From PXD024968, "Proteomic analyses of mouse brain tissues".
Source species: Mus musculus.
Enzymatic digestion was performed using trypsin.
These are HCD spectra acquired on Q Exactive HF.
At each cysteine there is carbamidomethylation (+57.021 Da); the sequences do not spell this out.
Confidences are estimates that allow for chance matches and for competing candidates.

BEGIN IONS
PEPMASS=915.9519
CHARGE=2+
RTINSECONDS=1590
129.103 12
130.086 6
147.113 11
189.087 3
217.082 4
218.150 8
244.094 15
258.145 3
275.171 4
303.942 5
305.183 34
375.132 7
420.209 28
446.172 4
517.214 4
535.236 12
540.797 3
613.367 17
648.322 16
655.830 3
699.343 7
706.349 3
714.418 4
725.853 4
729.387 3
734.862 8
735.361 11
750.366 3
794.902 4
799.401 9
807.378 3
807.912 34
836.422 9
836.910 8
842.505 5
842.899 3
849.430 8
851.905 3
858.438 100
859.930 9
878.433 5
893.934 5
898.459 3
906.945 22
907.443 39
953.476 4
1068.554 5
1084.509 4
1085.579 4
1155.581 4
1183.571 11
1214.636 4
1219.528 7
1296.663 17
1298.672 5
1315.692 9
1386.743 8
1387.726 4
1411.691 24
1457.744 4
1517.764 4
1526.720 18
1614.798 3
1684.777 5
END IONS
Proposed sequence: DTPPKREEMVLDDSAK (0.99)
Mods: none | Intensity explained: 69% | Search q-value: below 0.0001 | Precursor neutral mass: 1829.889 Da
Fragment ions: 129.10 -> y1-H2O | 130.09 -> y1-NH3 | 147.11 -> y1 | 189.09 -> a2 | 217.08 -> b2 | 218.15 -> y2 | 305.18 -> y3 | 420.21 -> y4 | 535.24 -> y5 | 648.32 -> y6 | 706.35 -> b12++ | 799.40 -> y14-NH3++ | 807.38 -> b14++ | 807.91 -> y14++ | 842.90 -> b15++ | 849.43 -> y15-H2O++ | 858.44 -> y15++ | 878.43 -> y8 | 906.95 -> prec-H2O++ | 907.44 -> prec-NH3++ | 953.48 -> b8 | 1084.51 -> b9 | 1155.58 -> a10 | 1183.57 -> b10 | 1296.66 -> b11 | 1411.69 -> b12 | 1517.76 -> y13 | 1526.72 -> b13 | 1684.78 -> b15
Another precursor seems to contribute: DQMAATEQDKTPLQQK, 2+, precursor 916.45. Ions: 244.09 -> b2 | 275.17 -> y2 | 375.13 -> b3 | 446.17 -> b4 | 613.37 -> y5 | 714.42 -> y6 | 842.51 -> y7 | 1214.64 -> y10 | 1219.53 -> b11 | 1315.69 -> y11